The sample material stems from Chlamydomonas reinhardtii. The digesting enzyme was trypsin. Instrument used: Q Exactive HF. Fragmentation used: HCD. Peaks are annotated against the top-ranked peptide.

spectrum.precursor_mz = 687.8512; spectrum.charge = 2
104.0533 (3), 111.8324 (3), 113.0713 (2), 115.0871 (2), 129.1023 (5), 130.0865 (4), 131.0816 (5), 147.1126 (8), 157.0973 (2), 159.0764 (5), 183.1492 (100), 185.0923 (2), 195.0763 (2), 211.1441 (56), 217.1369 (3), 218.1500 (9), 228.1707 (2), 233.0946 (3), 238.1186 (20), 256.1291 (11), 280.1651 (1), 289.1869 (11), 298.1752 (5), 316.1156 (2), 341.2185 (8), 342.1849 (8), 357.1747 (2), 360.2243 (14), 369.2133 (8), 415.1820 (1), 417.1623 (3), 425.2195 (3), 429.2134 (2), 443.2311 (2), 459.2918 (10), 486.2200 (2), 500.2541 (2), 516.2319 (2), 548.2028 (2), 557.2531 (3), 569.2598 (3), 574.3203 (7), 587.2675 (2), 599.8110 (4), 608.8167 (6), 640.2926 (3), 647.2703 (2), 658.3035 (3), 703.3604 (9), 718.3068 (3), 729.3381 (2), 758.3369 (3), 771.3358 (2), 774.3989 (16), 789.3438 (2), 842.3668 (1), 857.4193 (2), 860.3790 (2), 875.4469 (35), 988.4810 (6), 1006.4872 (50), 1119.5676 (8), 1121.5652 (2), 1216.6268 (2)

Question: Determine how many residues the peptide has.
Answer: 14 amino acid residues.

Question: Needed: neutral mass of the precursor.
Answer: The neutral mass is 1373.688 Da, from (m/z − 1.00728) × 2.

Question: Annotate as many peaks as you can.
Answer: y1 (147.1126) | y2 (218.1500) | y3 (289.1869) | y4 (360.2243) | y5 (459.2918) | y6 (574.3203) | y7 (703.3604) | y8 (774.3989) | y9 (875.4469) | y10 (1006.4872) | y11 (1119.5676) | y12 (1216.6268) | y12 2+ (608.8167) | b2 (159.0764) | b3 (256.1291) | b4 (369.2133) | b5 (500.2541) | y1-H2O (129.1023) | y1-NH3 (130.0865) | y10-H2O (988.4810) | y12-H2O 2+ (599.8110) | b3-H2O (238.1186) | a2 (131.0816) | a4 (341.2185) | int. SP-CO (157.0973) | int. PI-CO (183.1492) | int. SP (185.0923) | int. PI (211.1441) | int. MT (233.0946) | int. SPI-H2O (280.1651) | int. SPI (298.1752) | int. AED (316.1156) | int. PIM (342.1849) | int. DVAA (357.1747) | int. AEDV (415.1820) | int. TAED (417.1623) | int. SPIM (429.2134) | int. PIMT (443.2311) | Imm-M (104.0533)

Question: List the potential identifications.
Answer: ASPIMTAEDVAAAK - near certain, 99%

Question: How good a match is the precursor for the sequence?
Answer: The theoretical m/z is 687.8503, which gives an error of +1.3 ppm.

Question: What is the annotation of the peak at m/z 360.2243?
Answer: Ion: y4. m/z: 360.2243. Corresponds to the last 4 residues (AAAK), charge 1+.

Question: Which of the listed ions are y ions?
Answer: y1, y2, y3, y4, y5, y6, y7, y8, y9, y10, y11 and y12.